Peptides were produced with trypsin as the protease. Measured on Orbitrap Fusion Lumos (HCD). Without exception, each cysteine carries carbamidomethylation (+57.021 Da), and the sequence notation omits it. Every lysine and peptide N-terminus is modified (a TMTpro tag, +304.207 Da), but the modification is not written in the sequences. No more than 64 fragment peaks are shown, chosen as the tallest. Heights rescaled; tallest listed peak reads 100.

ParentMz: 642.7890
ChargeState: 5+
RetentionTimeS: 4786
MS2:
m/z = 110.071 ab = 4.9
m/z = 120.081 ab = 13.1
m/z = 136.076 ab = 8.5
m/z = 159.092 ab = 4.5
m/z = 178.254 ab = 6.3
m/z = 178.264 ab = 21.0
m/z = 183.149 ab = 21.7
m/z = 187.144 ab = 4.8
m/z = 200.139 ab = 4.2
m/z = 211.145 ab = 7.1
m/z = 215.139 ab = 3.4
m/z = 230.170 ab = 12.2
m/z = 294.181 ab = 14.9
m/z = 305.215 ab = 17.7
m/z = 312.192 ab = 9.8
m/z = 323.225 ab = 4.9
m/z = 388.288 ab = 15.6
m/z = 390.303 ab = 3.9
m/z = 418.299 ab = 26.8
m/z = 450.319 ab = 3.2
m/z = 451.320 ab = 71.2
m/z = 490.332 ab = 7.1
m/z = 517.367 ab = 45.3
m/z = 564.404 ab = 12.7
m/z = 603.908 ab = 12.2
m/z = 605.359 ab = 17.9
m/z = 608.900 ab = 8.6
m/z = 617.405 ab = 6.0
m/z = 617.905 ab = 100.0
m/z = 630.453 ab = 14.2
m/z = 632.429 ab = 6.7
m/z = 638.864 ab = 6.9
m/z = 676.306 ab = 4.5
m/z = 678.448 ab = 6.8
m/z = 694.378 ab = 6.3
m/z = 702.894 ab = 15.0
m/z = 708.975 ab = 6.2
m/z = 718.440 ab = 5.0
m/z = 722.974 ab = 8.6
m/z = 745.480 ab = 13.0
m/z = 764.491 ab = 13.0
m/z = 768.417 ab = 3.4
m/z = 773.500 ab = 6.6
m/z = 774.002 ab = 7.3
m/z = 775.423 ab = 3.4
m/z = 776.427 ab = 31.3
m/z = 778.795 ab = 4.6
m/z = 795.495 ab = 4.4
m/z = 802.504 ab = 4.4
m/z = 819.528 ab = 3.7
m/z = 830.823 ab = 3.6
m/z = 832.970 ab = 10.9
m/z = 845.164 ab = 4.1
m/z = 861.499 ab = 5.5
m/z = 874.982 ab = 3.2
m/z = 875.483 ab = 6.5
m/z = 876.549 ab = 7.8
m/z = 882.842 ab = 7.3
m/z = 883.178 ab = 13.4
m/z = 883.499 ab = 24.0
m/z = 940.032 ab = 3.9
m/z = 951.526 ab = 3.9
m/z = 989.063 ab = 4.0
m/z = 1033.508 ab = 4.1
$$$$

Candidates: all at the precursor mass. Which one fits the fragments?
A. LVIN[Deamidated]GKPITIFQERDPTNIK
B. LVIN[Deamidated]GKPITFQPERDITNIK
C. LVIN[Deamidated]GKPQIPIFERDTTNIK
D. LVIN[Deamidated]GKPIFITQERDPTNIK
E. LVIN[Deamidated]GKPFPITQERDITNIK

Answer: A
b and y ions matched: 20 for A, 15 for B, 11 for C, 17 for D and 11 for E.

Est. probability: 99%
Fragment matches:
* 451.320 = y1+
* 564.404 = y2+
* 678.448 = y3+
* 876.549 = y5+
* 638.864 = y8++
* 702.894 = y9++
* 776.427 = y10++
* 832.970 = y11++
* 883.499 = y12++
* 940.032 = y13++
* 418.299 = b1+
* 517.367 = b2+
* 630.453 = b3+
* 745.480 = b4+
* 802.504 = b5+
* 617.905 = b6++
* 722.974 = b8++
* 773.500 = b9++
* 778.795 = b15+++
* 882.842 = b18+++
* 694.378 = y9-NH3++
* 874.982 = y12-NH3++
* 608.900 = b6-H2O++
* 764.491 = b9-H2O++
* 390.303 = a1+
* 183.149 = int PI-CO
* 187.144 = int IT-CO
* 211.145 = int PI
* 215.139 = int IT
* 294.181 = int PIT-H2O
* 312.192 = int PIT
* 490.332 = int GK
* 605.359 = int N[Deamidated]GK
* 718.440 = int IN[Deamidated]GK
* 120.081 = Imm-F
* 305.215 = cleaved tag
* 774.002 = b9++ iso1
* 875.483 = y12-NH3++ iso1
* 883.178 = b18+++ iso1